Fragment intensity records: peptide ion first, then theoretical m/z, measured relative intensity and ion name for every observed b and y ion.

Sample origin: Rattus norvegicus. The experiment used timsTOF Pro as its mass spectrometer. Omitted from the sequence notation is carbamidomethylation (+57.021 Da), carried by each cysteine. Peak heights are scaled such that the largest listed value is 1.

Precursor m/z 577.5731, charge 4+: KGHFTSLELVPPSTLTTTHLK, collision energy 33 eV
598.338:0.404 y11++
658.331:0.368 b6
697.377:1.000 b13++
700.399:0.737 y6
771.415:0.719 b7
804.443:0.509 b15++
813.483:0.649 y7
825.477:0.772 y15++
900.457:0.368 b8
1013.541:0.544 b9
1098.615:0.772 y10
1112.610:0.684 b10

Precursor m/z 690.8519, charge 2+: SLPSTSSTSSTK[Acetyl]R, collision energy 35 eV
446.272:0.951 y3
533.304:0.475 y4
573.288:0.980 b6
620.336:0.426 y5
721.384:0.624 y6
808.416:1.000 y7
895.448:0.584 y8
935.432:0.475 b10
996.496:0.653 y9
1083.528:0.574 y10
1180.580:0.664 y11

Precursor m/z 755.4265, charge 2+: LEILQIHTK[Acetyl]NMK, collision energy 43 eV
243.134:0.532 b2
278.153:0.232 y2
356.218:0.937 b3
392.196:0.285 y3
469.302:0.317 b4
562.302:0.539 y4
597.361:0.183 b5
663.349:0.338 y5
710.445:0.201 b6
800.408:0.729 y6
847.504:0.190 b7
913.492:0.327 y7
948.551:0.246 b8
1041.551:1.000 y8
1118.657:0.113 b9
1154.635:0.324 y9
1232.700:0.194 b10
1267.719:0.081 y10
1396.762:0.155 y11

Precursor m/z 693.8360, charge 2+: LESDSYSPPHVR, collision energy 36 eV
243.134:0.885 b2
274.187:0.917 y2
330.166:0.583 b3
411.246:0.510 y3
532.225:1.000 b5
605.352:0.698 y5
692.384:0.688 y6
695.288:0.479 b6
855.447:0.469 y7
879.373:0.448 b8
942.479:0.635 y8
1057.506:0.396 y9
1144.538:0.875 y10
1212.553:0.094 b11
1273.581:0.125 y11

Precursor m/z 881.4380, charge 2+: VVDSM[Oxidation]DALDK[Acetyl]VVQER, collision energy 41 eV
304.162:0.241 y2
314.171:0.259 b3
401.203:0.256 b4
432.220:0.948 y3
531.289:1.000 y4
548.238:0.369 b5
630.357:0.667 y5
663.265:0.262 b6
734.303:0.320 b7
800.462:0.344 y6
847.387:0.201 b8
915.489:0.966 y7
962.414:0.247 b9
1028.573:0.332 y8
1099.611:0.378 y9
1132.519:0.186 b10
1214.638:0.107 y10
1231.588:0.171 b11
1330.656:0.082 b12
1361.673:0.146 y11
1448.705:0.134 y12
1458.714:0.104 b13
1563.732:0.119 y13

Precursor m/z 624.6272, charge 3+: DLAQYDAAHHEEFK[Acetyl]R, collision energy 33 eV
229.118:0.231 b2
300.155:0.327 b3
345.224:0.114 y2
428.214:0.174 b4
444.222:0.335 y6++
492.293:0.138 y3
512.752:0.299 y7++
548.270:0.091 y8++
583.789:0.184 y9++
591.277:0.081 b5
621.336:0.247 y4
641.302:0.428 y10++
722.834:1.000 y11++
750.378:0.174 y5
786.863:0.496 y12++
822.382:0.842 y13++
887.437:0.364 y6
1024.496:0.127 y7
1095.533:0.151 y8
1281.597:0.184 y10

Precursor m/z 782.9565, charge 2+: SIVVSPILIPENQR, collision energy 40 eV
201.123:0.488 b2
300.192:0.104 b3
399.260:0.533 b4
417.220:0.137 y3
486.292:0.296 b5
583.345:0.204 b6
643.316:0.758 y5
696.429:0.188 b7
756.400:0.175 y6
809.513:0.667 b8
869.484:0.171 y7
922.597:0.267 b9
982.568:0.142 y8
1079.621:1.000 y9
1166.653:0.346 y10
1265.721:0.275 y11
1364.790:0.104 y12

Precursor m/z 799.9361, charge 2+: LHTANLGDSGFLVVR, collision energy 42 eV
423.235:0.482 b4
486.340:0.506 y4
537.278:1.000 b5
650.362:0.388 b6
777.462:0.553 y7
822.410:0.506 b8
892.489:0.376 y8
949.510:0.435 y9
1062.594:0.435 y10
1176.637:0.541 y11
1247.674:0.247 y12
1348.722:0.106 y13

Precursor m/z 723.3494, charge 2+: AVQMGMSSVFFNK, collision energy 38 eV
261.156:0.398 y2
299.171:0.341 b3
408.224:0.668 y3
430.212:0.119 b4
487.233:0.230 b5
555.293:0.403 y4
618.274:0.265 b6
654.361:0.420 y5
705.306:0.310 b7
741.393:0.323 y6
828.425:1.000 y7
891.406:0.049 b9
959.466:0.288 y8
1016.487:0.341 y9
1038.475:0.119 b10
1147.527:0.482 y10
1185.543:0.040 b11
1275.586:0.115 y11

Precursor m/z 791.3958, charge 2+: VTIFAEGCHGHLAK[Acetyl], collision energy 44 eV
189.123:1.000 y1
260.160:0.857 y2
314.207:0.292 b3
373.245:0.528 y3
461.276:0.466 b4
510.303:0.559 y4
532.313:0.969 b5
567.325:0.627 y5
661.356:0.261 b6
704.384:0.298 y6
718.377:0.161 b7
864.414:0.317 y7
921.436:0.553 y8
1015.467:0.385 b9
1050.479:0.435 y9
1072.488:0.248 b10
1121.516:0.522 y10
1209.547:0.292 b11
1268.584:0.304 y11
1322.631:0.273 b12
1381.668:0.130 y12
1393.668:0.056 b13

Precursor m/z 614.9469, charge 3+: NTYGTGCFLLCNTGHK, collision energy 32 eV
284.172:0.667 y2
358.661:0.567 y6++
442.241:0.475 y4
556.284:0.170 y5
653.805:1.000 y11++
704.329:0.525 y12++
716.314:0.284 y6
732.840:0.390 y13++
814.371:0.660 y14++
829.398:0.319 y7
942.483:0.532 y8
1089.551:0.503 y9
1306.603:0.262 y11

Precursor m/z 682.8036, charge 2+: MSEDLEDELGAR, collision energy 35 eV
416.262:0.480 y4
463.149:1.000 b4
545.304:0.647 y5
660.331:0.412 y6
789.374:0.598 y7
902.458:0.559 y8
1017.485:0.735 y9
1233.559:0.196 y11

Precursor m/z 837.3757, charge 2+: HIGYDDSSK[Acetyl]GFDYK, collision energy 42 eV
251.150:0.457 b2
310.176:0.708 y2
425.203:0.905 y3
471.235:1.000 b4
572.271:0.520 y4
586.262:0.315 b5
629.293:0.646 y5
701.289:0.394 b6
788.321:0.197 b7
799.398:0.205 y6
875.353:0.354 b8
886.430:0.779 y7
973.463:0.527 y8
1045.458:0.165 b9
1088.490:0.630 y9
1102.480:0.299 b10
1203.516:0.386 y10
1249.548:0.165 b11
1364.575:0.197 b12
1366.580:0.362 y11
1423.601:0.354 y12